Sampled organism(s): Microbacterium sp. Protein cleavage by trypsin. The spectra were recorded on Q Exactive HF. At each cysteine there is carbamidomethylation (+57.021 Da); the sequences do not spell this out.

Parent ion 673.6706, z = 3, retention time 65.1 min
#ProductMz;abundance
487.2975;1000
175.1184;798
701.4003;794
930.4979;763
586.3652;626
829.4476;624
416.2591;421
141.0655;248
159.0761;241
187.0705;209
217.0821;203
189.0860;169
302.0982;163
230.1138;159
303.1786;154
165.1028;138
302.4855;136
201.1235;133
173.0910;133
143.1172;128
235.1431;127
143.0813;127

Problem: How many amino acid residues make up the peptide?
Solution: Number of residues: 20.

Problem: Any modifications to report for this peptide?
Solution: No, nothing to report.

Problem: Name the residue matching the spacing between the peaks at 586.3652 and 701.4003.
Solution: That is a gap of 115.0351, so it matches aspartate (D) (residue mass 115.0269).

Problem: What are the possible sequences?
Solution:
1. ADDTGSIAGSTLTQDVALQR, 0.99

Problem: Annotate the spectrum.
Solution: 159.08 a2; 175.12 y1; 187.07 b2; 189.09 internal ST; 201.12 internal SI; 217.08 internal DT; 230.11 internal TQ; 302.10 b3; 303.18 y2; 416.26 y3; 487.30 y4; 586.37 y5; 701.40 y6; 829.45 y7; 930.50 y8

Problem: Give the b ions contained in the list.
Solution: b2 and b3.

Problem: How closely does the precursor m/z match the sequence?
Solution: Referenced to the computed m/z of 673.6712, the error is -0.8 ppm.